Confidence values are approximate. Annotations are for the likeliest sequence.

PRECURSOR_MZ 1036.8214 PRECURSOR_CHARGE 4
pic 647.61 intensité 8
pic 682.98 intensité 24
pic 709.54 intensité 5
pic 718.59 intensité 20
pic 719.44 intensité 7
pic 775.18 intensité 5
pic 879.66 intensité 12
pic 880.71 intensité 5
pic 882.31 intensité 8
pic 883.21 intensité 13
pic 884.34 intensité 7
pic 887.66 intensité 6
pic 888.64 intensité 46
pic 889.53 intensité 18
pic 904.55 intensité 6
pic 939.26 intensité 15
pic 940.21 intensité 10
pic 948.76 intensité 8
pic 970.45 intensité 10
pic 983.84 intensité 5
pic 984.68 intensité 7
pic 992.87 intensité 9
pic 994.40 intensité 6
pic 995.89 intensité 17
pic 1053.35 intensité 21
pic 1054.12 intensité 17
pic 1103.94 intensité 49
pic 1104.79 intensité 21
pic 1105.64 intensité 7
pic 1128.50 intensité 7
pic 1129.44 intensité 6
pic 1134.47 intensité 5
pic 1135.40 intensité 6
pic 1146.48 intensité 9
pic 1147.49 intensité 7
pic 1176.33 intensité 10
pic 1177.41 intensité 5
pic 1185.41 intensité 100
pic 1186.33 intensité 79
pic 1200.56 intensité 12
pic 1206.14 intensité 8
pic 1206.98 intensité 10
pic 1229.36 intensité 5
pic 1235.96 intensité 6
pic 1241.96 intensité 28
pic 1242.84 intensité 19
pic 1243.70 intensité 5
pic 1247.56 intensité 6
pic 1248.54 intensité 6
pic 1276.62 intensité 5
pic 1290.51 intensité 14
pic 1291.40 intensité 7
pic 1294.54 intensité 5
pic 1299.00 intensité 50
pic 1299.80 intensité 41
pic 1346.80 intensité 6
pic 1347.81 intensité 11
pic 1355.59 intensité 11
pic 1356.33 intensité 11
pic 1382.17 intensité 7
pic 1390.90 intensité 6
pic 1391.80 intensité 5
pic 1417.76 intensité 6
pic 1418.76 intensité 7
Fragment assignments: 887.66 is y_8+, 939.26 is y_16++, 995.89 is y_17++ +I, 1053.35 is y_18++ +D, 1103.94 is y_19++ +T, 1185.41 is y_20++ +Y, 1241.96 is y_21++ +L, 1299.00 is y_22++ +N, 1355.59 is y_23++ +L, 1390.90 is y_24++ +A, 1206.14 is y_31+++, 1146.48 is b_10+, 682.98 is b_12++ +FA, 718.59 is b_13++ +A, 888.64 is b_16++ +LNL, 1176.33 is y_20-H2O++, 1128.50 is b_10-H2O+, 1418.76 is b_13-NH3+, 1129.44 is b_10-H2O+ iso1, 1147.49 is b_10+ iso1
Possible sequences:
1. QLSLSPEEYVFAALNLYTDIINIFLYILTIIGRAKE - probable
Modified residues: none
Error: +0.4 ppm
Matched intensity: 48%
Backbone bonds with an ion: 12 of 35
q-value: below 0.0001
Protein match: Protein lifeguard 1 (Grina, Q9ESF4)
Neutral mass: 4143.256 Da

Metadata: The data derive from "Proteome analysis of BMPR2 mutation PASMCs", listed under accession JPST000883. The biological material was derived from Mus musculus. The enzyme used for digestion was trypsin. Instrument = Orbitrap Fusion ETD. Expect fragment mass errors of up to 0.5 m/z.